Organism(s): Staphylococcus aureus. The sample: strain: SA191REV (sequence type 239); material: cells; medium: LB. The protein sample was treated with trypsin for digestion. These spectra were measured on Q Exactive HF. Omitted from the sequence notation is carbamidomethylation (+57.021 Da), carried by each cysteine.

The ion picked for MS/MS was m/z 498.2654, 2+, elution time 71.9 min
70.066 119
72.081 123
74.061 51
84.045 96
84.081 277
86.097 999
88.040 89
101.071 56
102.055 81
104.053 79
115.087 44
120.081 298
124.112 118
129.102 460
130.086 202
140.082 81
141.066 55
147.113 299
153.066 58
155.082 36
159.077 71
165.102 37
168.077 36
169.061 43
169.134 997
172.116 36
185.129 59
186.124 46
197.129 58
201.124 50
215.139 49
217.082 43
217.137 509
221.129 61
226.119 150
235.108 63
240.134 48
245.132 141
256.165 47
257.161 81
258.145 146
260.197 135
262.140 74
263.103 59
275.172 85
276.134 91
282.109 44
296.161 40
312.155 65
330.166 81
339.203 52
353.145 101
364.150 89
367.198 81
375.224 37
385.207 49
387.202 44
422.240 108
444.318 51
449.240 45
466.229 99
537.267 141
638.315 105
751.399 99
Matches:
1) LMLTDFQK [0.99]
Molecular formula: C45H74N10O13S; Calculated mass: 994.5158 Da; Precursor error: +0.5 ppm; Explained intensity: 61%; Precursor neutral mass: 994.516 Da; Residues whose order the peaks leave open: L1-M2
What each peak is: 74.061 Imm-T, 84.045 Imm-Q-17, 84.081 Imm-K-17, 86.097 Imm-L/I, 88.040 Imm-D, 101.071 Imm-Q, 104.053 Imm-M, 120.081 Imm-F, 129.102 y1-18, 130.086 y1-17, 147.113 y1, 197.129 LT-18 internal, 215.139 LT internal, 217.082 TD internal, 217.137 a2, 235.108 DF-28 internal, 245.132 b2, 257.161 y2-18, 258.145 y2-17, 263.103 DF internal, 275.172 y2, 276.134 FQ internal, 312.155 LTD-18 internal, 330.166 LTD internal, 364.150 TDF internal, 367.198 y6-18^2, 422.240 y3, 537.267 y4, 638.315 y5, 751.399 y6